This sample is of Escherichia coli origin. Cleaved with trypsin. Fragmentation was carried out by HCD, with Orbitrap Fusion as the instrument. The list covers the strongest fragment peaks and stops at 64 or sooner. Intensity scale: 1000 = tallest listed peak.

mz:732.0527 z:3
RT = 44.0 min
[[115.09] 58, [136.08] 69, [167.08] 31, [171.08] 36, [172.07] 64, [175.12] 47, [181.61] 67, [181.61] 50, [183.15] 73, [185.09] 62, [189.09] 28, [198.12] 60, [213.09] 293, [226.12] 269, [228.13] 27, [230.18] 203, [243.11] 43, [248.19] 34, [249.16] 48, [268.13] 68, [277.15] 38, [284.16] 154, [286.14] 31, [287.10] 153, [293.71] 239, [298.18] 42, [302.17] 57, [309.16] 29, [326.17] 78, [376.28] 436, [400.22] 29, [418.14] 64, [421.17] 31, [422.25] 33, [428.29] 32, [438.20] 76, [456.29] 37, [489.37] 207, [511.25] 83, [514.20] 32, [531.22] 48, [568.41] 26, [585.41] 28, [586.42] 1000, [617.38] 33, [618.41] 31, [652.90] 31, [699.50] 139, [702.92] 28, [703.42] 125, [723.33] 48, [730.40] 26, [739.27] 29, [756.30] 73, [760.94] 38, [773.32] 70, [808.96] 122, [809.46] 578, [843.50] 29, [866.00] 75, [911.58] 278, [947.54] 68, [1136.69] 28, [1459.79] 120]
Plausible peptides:
  NGDMLNQPSTPQPDIPLK(+229.16) (prob. 99%)
Modifications: a TMT 6/10/11-plex tag on K18
Precursor mass error: +2.7 ppm
Explained intensity: 62%
Bonds covered: 11 of 17
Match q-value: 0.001
Protein: Uncharacterized protein YhhA (yhhA, P0ADX7)
Residues: 125-142
Protein's organism: Escherichia coli
Precursor neutral mass: 2193.136 Da
Peak assignments:
y1+	376.28
y2+	489.37
y3+	586.42
y3++	293.71
y4+	699.50
y6+	911.58
y6++	456.29
y8+	1136.69
b2+	172.07
b3+	287.10
b4+	418.14
b5+	531.22
b7+	773.32
y3-H2O+	568.41
b5-NH3+	514.20
b7-NH3+	756.30
internal PS-H2O	167.08
internal ST-H2O	171.08
internal PS	185.09
internal ST	189.09
internal QP-CO	198.12
internal PD	213.09
internal QP	226.12
internal LN	228.13
internal NQ	243.11
internal PST-H2O	268.13
internal PST	286.14
internal PDI	326.17
internal PQPD	438.20
internal PSTPQ	511.25